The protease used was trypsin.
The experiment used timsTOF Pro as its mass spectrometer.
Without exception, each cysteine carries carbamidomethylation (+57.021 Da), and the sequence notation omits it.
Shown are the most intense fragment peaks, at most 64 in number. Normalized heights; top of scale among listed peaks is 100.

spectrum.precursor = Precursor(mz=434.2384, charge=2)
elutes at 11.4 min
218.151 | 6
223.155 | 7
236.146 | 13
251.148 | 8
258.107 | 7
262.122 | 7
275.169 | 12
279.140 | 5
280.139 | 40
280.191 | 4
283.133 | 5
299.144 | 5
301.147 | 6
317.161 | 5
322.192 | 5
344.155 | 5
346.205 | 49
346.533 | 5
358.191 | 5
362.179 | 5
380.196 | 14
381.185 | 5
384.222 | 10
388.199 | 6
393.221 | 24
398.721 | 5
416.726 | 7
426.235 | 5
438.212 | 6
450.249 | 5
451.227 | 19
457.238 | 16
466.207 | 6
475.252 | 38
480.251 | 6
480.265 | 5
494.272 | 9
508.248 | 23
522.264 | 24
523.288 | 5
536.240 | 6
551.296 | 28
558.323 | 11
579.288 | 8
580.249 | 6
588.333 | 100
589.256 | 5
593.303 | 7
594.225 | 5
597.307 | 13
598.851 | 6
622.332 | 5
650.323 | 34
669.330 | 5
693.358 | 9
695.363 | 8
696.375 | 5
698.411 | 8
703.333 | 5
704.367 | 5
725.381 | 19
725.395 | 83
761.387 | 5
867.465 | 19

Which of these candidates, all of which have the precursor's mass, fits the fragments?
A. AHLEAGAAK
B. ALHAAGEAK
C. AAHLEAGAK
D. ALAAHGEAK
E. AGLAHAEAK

Answer: C (AAHLEAGAK).

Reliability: 0.99
Fragment annotation:
* 588.333 = y6
* 725.395 = y7
* 346.205 = y4
* 280.139 = b3
* 475.252 = y5
* 650.323 = b7
* 393.221 = b4
* 522.264 = b5
* 451.227 = int AHLE
* 867.465 = p
* 457.238 = y5-H2O
* 275.169 = y3
* 494.272 = a5
* 251.148 = int HL
* 223.155 = int HL-CO
* 258.107 = int EAG
* 593.303 = b6
* 218.151 = y2
* 398.721 = y8²⁺
* 622.332 = a7